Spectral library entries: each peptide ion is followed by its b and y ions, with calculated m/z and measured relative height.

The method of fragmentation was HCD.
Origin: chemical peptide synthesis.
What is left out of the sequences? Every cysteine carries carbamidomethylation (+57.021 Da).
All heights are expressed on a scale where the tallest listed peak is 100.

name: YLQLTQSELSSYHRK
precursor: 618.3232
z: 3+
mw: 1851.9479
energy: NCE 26
mzs: [147.113,277.155,303.214,345.688,389.204,405.213,440.273,445.746,510.267,518.297,553.783,603.336,617.812,619.345,668.336,690.368,724.878,777.400,788.908,845.450,890.484,963.478,1019.527,1106.559,1234.617,1335.665]
intensities: [1,21,2,1,1,13,2,1,1,2,6,1,14,1,41,3,61,5,100,15,3,1,1,2,1,1]
ann: ["y1","b2","y2","y5++","y6++","b3","y3","y7++","y8++","b4","y9++","y4","y10++","b5","y11++","y5","y12++","y6","y13++","y14++","y7","b8","y8","y9","y10","y11"]

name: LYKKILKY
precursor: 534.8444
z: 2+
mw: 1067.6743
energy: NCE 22
mzs: [182.081,277.155,310.176,396.771,405.250,423.260,444.307,478.302,533.345,536.344,646.429,664.439,759.513,792.534,887.608,955.598]
intensities: [10,9,9,11,3,4,100,13,2,5,5,14,12,26,5,5]
ann: ["y1","b2","y2","y6++","b3","y3","b7++","y7++","b4","y4","b5","y5","b6","y6","b7","y7"]

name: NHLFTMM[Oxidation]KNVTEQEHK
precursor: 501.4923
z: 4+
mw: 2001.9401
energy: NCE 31
mzs: [147.113,207.111,252.109,284.172,365.193,386.185,413.214,445.218,512.262,541.273,567.265,613.309,630.306,630.306,670.315,695.826,771.363,870.432,984.474]
intensities: [82,11,96,46,68,10,19,18,42,50,61,74,48,48,100,22,53,16,42]
ann: ["y1","y3++","b2","y2","b3","y6++","y3","b11+++","b4","y4","b9++","b5","y10++","y15+++","y5","y11++","y6","y7","y8"]

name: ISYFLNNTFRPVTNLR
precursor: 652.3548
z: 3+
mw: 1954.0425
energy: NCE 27
mzs: [175.119,201.123,350.211,364.187,402.246,428.262,501.796,503.294,511.255,552.320,609.341,624.339,628.825,666.363,699.415,722.905,796.439,877.970,921.487]
intensities: [2,21,1,4,1,2,3,1,4,3,8,1,1,45,6,81,91,98,100]
ann: ["y1","b2","y6++","b3","y3","y7++","y8++","y4","b4","y9++","y10++","b5","b10++","y11++","y6","y12++","y13++","y14++","y15++"]

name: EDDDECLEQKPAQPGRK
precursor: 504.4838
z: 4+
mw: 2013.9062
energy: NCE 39
mzs: [147.113,229.148,245.077,303.214,328.696,360.104,360.235,377.222,441.269,457.288,471.254,475.131,505.299,569.820,585.347,604.173,626.362,656.384,706.377,753.437,770.899,881.532,1009.590,1138.633]
intensities: [4,14,12,1,1,5,6,15,11,90,2,4,4,10,10,2,15,12,6,100,1,8,2,1]
ann: ["y1","y4++","b2","y2","y6++","b3","y3","y7++","y8++","y4","y12+++","b4","y9++","y10++","y5","b5","y11++","y6","y12++","y7","y13++","y8","y9","y10"]

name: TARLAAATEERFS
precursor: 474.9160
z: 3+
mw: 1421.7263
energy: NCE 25
mzs: [106.050,165.100,173.092,221.642,253.118,257.161,269.635,292.679,328.198,329.193,334.156,378.722,384.680,409.219,420.198,442.277,443.243,455.717,513.314,538.262,584.352,585.815,625.828,655.389,659.349,661.347,667.305,756.436,768.352,839.389,885.479,910.427]
intensities: [13,1,9,1,4,9,1,17,17,5,5,17,55,18,4,4,2,1,32,100,88,14,5,93,9,3,92,13,54,10,2,2]
ann: ["y1","b3++","b2","b4++","y2","b5++","y4++","b6++","b7++","b3","y5++","b8++","y6++","y3","y7++","b4","b9++","y8++","b5","y4","b6","b11++","y11++","b7","b12++","y12++","y5","b8","y6","y7","b9","y8"]

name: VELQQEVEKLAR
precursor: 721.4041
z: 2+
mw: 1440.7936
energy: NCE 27
mzs: [175.119,229.118,246.156,342.202,359.240,470.261,486.777,487.335,542.288,550.807,598.320,598.830,607.349,616.378,671.870,715.446,727.362,826.430,844.489,972.547,1083.568,1100.606,1196.652,1213.690,1267.689]
intensities: [9,46,9,13,16,8,4,15,20,21,8,6,100,18,29,26,7,4,35,52,8,23,7,17,3]
ann: ["y1","b2","y2","b3","y3","b4","y8++","y4","b9++","y9++","b5","b10++","y10++","y5","y11++","y6","b6","b7","y7","y8","b9","y9","b10","y10","b11"]

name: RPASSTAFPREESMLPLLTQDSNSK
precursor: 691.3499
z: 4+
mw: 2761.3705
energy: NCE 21
mzs: [147.113,348.188,390.180,435.220,446.722,550.247,551.791,554.275,586.626,600.310,608.333,624.321,662.016,678.305,695.698,708.847,717.369,774.367,779.353,830.909,892.437,935.978,992.520,1005.521,1102.574]
intensities: [5,3,9,5,6,11,44,12,14,8,3,12,8,21,11,9,6,50,37,100,17,33,10,4,11]
ann: ["y1","y3","y7++","y4","y8++","y5","y10++","b15+++","b16+++","b6","y11++","b17+++","b18+++","y6","b19+++","b13++","y13++","b14++","y7","b15++","y8","b17++","b18++","y9","y10"]

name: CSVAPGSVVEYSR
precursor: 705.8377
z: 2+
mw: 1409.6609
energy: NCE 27
mzs: [175.119,248.070,262.151,347.138,418.175,425.214,497.254,532.772,554.257,653.325,752.394,839.426,896.447,993.500,1064.537,1163.605,1250.638]
intensities: [3,14,1,39,19,2,14,6,3,4,2,2,6,100,27,9,1]
ann: ["y1","b2","y2","b3","b4","y3","y9++","y10++","y4","y5","y6","y7","y8","y9","y10","y11","y12"]

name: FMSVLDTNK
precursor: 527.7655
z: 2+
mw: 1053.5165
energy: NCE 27
mzs: [147.113,261.156,279.116,362.203,366.148,388.711,454.231,465.217,477.230,590.314,689.383,776.415,907.455]
intensities: [7,4,21,8,7,1,1,1,10,22,12,100,12]
ann: ["y1","y2","b2","y3","b3","y7++","y8++","b4","y4","y5","y6","y7","y8"]

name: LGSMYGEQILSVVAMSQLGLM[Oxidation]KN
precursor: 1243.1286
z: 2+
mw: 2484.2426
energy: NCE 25
mzs: [258.145,261.156,389.185,408.191,521.275,552.249,578.297,691.381,738.313,819.439,866.371,906.471,979.455,1037.512,1092.539,1108.549,1179.571,1207.617,1278.640,1306.686,1377.708,1393.718,1506.802,1619.886,1934.009]
intensities: [8,19,8,25,11,13,52,23,16,9,36,63,59,34,37,100,12,75,12,32,13,69,72,17,9]
ann: ["b3","y2","b4","y3","y4","b5","y5","y6","b7","y7","b8","y8","b9","y9","b10","y10","b11","y11","b12","y12","b13","y13","y14","y15","y18"]

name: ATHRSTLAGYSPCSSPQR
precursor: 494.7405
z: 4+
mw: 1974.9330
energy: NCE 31
mzs: [173.092,175.119,200.619,244.135,303.178,327.670,367.666,384.212,400.230,416.193,419.730,448.241,487.262,529.773,553.284,556.270,573.289,574.294,621.815,654.332,701.830,734.325,767.416,831.378,838.453,895.474,1058.538,1145.570]
intensities: [5,16,12,4,3,3,2,9,61,37,11,39,39,47,3,6,75,100,6,6,2,26,6,12,8,31,8,6]
ann: ["b2","y1","y3++","y4++","y2","b6++","y6++","b7++","y3","y7++","b8++","b9++","y4","b10++","b5","y15+++","b11++","y5","b12++","b6","b13++","y6","b7","y7","b8","b9","b10","b11"]

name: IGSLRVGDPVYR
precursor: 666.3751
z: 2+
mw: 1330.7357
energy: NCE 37
mzs: [171.113,175.119,258.145,338.182,371.229,399.727,437.251,448.253,481.264,527.330,534.303,609.833,626.398,649.330,683.420,706.352,798.447,805.420,895.500,994.568,1157.631]
intensities: [3,19,5,3,1,1,1,1,1,5,100,1,1,1,1,4,80,6,1,4,1]
ann: ["b2","y1","b3","y2","b4","b8++","y3","b9++","y8++","b5","y4","y11++","b6","y5","b7","y6","b8","y7","b9","b10","b11"]